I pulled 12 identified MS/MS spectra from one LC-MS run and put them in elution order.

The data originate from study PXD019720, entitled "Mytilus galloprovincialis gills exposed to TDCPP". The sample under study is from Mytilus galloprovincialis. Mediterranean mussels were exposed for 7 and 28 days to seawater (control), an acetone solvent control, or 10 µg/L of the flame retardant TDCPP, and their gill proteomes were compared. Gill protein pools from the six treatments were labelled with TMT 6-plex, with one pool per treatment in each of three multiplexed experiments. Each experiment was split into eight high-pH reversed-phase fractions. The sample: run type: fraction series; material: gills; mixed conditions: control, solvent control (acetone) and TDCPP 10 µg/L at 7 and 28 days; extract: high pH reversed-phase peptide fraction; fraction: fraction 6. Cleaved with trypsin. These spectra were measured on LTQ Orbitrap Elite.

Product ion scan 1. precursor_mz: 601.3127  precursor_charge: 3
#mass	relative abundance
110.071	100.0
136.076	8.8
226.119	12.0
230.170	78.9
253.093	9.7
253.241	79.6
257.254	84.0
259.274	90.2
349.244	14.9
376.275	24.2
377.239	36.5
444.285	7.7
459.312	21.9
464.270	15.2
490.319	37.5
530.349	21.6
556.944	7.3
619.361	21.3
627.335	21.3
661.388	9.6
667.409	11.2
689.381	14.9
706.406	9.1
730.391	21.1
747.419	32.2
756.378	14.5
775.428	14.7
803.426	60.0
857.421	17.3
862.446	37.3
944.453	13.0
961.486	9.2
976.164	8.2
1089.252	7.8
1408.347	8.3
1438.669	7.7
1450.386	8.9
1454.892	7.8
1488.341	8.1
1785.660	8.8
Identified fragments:
110.07,imm(H)
230.17,cleaved tag
803.43,b5
490.32,y2
862.45,y5
377.24,b1
747.42,y4
376.28,y1
619.36,y3
730.39,y4-NH3
689.38,b4
349.24,a1
775.43,a5
661.39,a4
Peptide matches:
- (tmt)-FPQSNHDQENK(tmt) (99%)
Cleavages seen: 8 of 10
Source protein: PRKC apoptosis WT1 regulator protein (MGAL_10B007873, A0A8B6CFW0)
Order not fixed by the main ion series: P2-S4

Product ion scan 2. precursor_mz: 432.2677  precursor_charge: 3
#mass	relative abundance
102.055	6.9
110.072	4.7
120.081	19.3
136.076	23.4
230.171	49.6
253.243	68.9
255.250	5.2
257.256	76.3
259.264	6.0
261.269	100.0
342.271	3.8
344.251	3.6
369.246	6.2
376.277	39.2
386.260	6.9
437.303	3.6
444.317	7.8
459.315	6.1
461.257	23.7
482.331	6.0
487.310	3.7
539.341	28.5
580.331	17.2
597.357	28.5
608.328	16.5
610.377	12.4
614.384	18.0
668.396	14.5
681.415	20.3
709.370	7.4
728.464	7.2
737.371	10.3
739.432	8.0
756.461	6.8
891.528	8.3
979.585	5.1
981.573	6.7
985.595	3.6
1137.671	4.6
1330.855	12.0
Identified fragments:
230.17,cleaved tag
376.28,y1
597.36,b3-NH3
539.34,y2
136.08,imm(Y)
681.42,y4
614.38,b3
668.40,b4-NH3
610.38,y3
739.43,b5-NH3
728.46,a5
756.46,b5
482.33,b2-NH3
Peptide matches:
- (tmt)-RLDAAYK(tmt) (99%)
Cleavages seen: 4 of 6
Source protein: YTH domain-containing family protein (MGAL_10B069237, A0A8B6H3F8)
Order not fixed by the main ion series: R1-D3

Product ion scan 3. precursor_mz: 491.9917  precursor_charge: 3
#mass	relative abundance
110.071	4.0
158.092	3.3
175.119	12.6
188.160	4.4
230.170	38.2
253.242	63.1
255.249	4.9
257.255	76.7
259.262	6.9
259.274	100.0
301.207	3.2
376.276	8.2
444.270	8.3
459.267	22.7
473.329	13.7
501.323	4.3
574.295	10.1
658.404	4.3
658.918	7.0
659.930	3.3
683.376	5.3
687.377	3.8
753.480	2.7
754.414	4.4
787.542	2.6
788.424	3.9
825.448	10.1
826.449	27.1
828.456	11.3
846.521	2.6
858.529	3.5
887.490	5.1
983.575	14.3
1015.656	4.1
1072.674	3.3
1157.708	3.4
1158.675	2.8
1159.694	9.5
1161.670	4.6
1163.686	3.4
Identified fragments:
230.17,cleaved tag
473.33,y2
376.28,y1
501.32,b5++
Peptide matches:
- (tmt)-VSK(tmt)EVPK(tmt) (90%)
Cleavages seen: 2 of 6
Source protein: Large ribosomal subunit protein uL18 (MGAL_10B016514, A0A8B6GGN9)
Order not fixed by the main ion series: V1-V5

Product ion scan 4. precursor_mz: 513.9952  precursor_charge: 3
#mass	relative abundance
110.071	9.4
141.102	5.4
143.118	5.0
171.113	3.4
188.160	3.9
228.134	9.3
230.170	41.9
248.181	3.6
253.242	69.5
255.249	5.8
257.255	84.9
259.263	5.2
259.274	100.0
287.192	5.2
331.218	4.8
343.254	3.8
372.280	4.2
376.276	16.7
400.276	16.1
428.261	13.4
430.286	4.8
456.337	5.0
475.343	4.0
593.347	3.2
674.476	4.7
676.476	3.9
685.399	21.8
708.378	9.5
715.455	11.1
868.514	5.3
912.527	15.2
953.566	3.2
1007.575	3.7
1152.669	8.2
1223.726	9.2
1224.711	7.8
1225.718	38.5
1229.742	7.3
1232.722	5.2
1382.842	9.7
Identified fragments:
230.17,cleaved tag
376.28,y1
708.38,b4
331.22,b1
430.29,b2
475.34,y2
593.35,b3
Peptide matches:
- (tmt)-TVYDK(tmt)VK(tmt) (90%)
Cleavages seen: 6 of 6
Order not fixed by the main ion series: none

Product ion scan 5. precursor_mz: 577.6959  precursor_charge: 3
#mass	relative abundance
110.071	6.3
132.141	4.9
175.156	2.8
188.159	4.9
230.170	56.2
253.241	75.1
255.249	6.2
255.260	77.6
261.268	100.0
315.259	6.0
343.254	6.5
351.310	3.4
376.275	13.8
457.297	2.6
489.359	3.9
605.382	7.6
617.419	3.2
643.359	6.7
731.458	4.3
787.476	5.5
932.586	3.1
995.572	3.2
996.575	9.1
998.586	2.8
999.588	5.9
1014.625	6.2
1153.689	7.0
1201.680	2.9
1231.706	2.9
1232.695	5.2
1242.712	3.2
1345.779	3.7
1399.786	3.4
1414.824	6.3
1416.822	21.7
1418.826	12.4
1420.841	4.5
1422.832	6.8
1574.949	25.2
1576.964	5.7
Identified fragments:
230.17,cleaved tag
376.28,y1
643.36,b4
343.25,b1
315.26,a1
731.46,y4
489.36,y2
617.42,y3
1242.71,b7
457.30,b2
Peptide matches:
- (tmt)-INADK(tmt)NQLK(tmt) (90%)
Cleavages seen: 7 of 8
Source protein: Dynein heavy chain, axonemal (MGAL_10B071738, A0A8B6E1I1)
Order not fixed by the main ion series: A3-D4

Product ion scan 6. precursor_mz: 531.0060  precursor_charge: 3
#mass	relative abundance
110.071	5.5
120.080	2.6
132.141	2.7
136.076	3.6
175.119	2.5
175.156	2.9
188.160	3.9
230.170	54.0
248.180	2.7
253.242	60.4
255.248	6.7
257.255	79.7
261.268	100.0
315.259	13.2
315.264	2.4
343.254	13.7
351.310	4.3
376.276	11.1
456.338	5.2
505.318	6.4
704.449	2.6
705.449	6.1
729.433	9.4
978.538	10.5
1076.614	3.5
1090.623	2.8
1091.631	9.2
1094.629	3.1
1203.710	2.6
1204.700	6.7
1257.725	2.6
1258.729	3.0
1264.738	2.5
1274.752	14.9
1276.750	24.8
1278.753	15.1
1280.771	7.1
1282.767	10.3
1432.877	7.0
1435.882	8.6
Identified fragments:
230.17,cleaved tag
343.25,b1
315.26,a1
376.28,y1
729.43,b5
505.32,y2
456.34,b2
Peptide matches:
- (tmt)-LLGTDK(tmt)EK(tmt) (90%)
Cleavages seen: 5 of 7
Source protein: Protein transport protein SEC24 (MGAL_10B011576, A0A8B6CK18)
Order not fixed by the main ion series: G3-D5

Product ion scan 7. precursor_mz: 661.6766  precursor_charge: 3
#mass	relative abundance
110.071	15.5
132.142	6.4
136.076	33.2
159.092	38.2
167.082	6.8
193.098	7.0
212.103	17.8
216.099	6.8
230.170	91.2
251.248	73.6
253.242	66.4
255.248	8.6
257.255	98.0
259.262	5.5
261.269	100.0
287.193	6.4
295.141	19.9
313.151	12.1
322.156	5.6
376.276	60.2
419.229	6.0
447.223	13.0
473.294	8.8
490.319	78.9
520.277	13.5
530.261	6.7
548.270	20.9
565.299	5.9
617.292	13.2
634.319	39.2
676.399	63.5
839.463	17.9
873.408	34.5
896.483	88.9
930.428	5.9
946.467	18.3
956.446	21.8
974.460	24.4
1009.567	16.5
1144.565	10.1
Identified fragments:
230.17,cleaved tag
896.48,y5
490.32,y2
676.40,y3
376.28,y1
159.09,imm(W)
873.41,b6
136.08,imm(Y)
974.46,b7
956.45,b7-H2O
548.27,b3
295.14,int(TNP-H2O)
946.47,a7
839.46,y4
212.10,int(NP)
1009.57,y6
520.28,a3
447.22,b2
313.15,int(TNP)
1144.57,b9
473.29,y2-NH3
216.10,int(TN)
530.26,b3-H2O
287.19,b1
419.23,a2
Peptide matches:
- (tmt)-GC(cam)TNPNTIGYWNK(tmt) (99%)
Cleavages seen: 10 of 12
Order not fixed by the main ion series: N4-N6

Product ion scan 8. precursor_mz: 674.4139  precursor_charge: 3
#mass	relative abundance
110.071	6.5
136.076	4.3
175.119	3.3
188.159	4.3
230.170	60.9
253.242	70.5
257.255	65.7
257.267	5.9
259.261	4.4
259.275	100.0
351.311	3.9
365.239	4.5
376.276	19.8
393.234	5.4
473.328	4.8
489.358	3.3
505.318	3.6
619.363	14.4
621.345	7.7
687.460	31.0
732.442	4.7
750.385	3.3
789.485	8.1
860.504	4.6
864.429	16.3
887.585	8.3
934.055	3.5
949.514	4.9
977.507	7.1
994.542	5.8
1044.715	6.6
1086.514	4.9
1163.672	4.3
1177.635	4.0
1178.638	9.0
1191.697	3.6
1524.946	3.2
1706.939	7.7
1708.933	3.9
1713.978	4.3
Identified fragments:
230.17,cleaved tag
687.46,y4
376.28,y1
864.43,b5
621.35,b3
977.51,b6
1044.72,y5
393.23,b1
949.51,a6
365.24,a1
136.08,imm(Y)
489.36,y2
750.39,b4
Peptide matches:
- (tmt)-YIDENIK(tmt)PTIK(tmt) (99%)
Cleavages seen: 8 of 10
Order not fixed by the main ion series: I2-D3, P8-T9

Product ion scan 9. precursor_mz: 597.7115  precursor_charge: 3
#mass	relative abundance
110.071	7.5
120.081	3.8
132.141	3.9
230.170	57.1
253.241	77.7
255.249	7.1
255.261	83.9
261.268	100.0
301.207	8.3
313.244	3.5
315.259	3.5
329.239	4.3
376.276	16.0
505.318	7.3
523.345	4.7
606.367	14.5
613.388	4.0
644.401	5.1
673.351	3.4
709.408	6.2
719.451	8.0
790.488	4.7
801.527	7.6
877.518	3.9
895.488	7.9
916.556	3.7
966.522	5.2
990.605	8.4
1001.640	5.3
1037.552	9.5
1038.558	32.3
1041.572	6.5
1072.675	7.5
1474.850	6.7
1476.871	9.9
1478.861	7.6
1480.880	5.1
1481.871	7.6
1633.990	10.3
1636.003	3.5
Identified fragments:
230.17,cleaved tag
376.28,y1
606.37,y3
990.61,y7
719.45,y4
801.53,b3
1072.68,b6
505.32,y2
1001.64,b5
790.49,y5
329.24,b1
877.52,y6
Peptide matches:
- (tmt)-VK(tmt)DLSALTEK(tmt) (99%)
Cleavages seen: 8 of 9
Source protein: Nesprin-1 (MGAL_10B088968, A0A8B6F2T3)
Order not fixed by the main ion series: K2-D3

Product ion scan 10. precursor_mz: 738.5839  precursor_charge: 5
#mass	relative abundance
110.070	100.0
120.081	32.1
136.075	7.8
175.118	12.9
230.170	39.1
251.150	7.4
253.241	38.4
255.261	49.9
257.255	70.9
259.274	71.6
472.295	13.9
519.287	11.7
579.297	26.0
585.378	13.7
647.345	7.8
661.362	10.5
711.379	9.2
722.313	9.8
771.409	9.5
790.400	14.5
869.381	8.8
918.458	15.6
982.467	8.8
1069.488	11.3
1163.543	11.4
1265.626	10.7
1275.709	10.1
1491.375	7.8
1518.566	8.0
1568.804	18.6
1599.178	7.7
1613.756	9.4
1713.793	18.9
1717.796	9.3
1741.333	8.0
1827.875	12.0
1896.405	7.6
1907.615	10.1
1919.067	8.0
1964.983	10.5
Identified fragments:
110.07,imm(H)
230.17,cleaved tag
120.08,imm(F)
579.30,b3
1568.80,b9
918.46,y9
790.40,y8
175.12,y1
519.29,y5
661.36,y7
1275.71,y10
711.38,b8++
647.35,b7++
136.08,imm(Y)
Peptide matches:
- (tmt)-FSDK(tmt)PEMQFHLTDYTDK(tmt)QEAASAVSR (90%)
Cleavages seen: 10 of 25
Source protein: VWFA domain-containing protein (MGAL_10B052808, A0A8B6CB10)
Order not fixed by the main ion series: F1-D3, K4-M7, H10-D16, S22-S25

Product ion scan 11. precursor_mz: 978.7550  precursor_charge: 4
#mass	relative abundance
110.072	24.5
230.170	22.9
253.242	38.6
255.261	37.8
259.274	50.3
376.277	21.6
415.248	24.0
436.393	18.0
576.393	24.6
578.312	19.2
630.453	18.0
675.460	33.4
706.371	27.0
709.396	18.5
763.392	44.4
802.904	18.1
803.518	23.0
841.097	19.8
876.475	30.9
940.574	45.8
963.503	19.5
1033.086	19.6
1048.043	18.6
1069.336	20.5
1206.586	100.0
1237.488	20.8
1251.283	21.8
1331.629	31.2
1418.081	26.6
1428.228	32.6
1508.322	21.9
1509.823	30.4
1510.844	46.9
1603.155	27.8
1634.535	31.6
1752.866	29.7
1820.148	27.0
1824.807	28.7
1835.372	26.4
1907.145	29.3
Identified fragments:
1206.59,b9
940.57,y6
763.39,b5
675.46,y4
876.48,b6
1509.82,y11
706.37,b4
576.39,y3
110.07,imm(H)
415.25,b2
803.52,y5
230.17,cleaved tag
376.28,y1
963.50,b7
578.31,b3
Peptide matches:
- (tmt)-GQYQGLSQDPNSLSNLDQDLPNNMIHQVSIK(tmt) (90%)
Cleavages seen: 13 of 30
Source protein: UDP-glucose:glycoprotein glucosyltransferase (MGAL_10B055210, A0A8B6CDP2)
Order not fixed by the main ion series: G1-Q2, Q8-D9, P10-L20, P21-I25, S29-I30

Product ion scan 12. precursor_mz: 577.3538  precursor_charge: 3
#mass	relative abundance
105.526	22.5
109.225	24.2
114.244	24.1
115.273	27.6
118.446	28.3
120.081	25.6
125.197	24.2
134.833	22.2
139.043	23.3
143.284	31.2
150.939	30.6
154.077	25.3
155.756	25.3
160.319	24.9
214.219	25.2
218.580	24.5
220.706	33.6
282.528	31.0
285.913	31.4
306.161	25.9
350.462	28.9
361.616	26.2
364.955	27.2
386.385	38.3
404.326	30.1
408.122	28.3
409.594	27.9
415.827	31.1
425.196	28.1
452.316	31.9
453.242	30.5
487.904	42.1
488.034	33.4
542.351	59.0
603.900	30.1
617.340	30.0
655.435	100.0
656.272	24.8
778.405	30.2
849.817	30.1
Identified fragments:
655.44,b5
542.35,b4
778.41,y5
Peptide matches:
- (tmt)-AVAALLAITDADK(tmt) (90%)
Cleavages seen: 3 of 12
Order not fixed by the main ion series: A1-A4, L6-I8, T9-K13